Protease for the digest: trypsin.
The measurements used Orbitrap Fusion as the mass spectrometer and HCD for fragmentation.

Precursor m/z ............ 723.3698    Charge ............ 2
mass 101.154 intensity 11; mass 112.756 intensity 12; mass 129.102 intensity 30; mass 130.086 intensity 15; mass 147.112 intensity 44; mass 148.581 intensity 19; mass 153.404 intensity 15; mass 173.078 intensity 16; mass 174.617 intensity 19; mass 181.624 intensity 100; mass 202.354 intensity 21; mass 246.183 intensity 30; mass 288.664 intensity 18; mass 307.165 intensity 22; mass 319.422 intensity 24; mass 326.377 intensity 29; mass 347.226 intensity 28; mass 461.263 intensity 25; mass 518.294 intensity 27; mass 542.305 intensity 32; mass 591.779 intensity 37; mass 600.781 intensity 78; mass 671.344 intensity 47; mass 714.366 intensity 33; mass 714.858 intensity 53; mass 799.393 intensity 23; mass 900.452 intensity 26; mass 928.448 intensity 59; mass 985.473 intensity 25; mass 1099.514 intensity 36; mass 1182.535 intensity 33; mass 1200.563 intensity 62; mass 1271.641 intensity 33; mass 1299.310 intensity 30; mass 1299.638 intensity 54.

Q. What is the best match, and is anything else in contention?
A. {"SRANIEQEGNTVK": "99%"}

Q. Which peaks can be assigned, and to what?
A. 129.10 -> y(1)-H2O; 130.09 -> y(1)-NH3; 147.11 -> y(1); 246.18 -> y(2); 347.23 -> y(3); 461.26 -> y(4); 518.29 -> y(5); 542.31 -> b(5); 591.78 -> b(11)-H2O++; 600.78 -> b(11)++; 671.34 -> b(6); 714.37 -> p-H2O++; 714.86 -> p-NH3++; 799.39 -> b(7); 900.45 -> a(8); 928.45 -> b(8); 985.47 -> b(9); 1099.51 -> b(10); 1182.54 -> b(11)-H2O; 1200.56 -> b(11); 1271.64 -> a(12); 1299.64 -> b(12)

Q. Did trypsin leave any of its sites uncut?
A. Missed cleavages: 1; C-terminal to R2.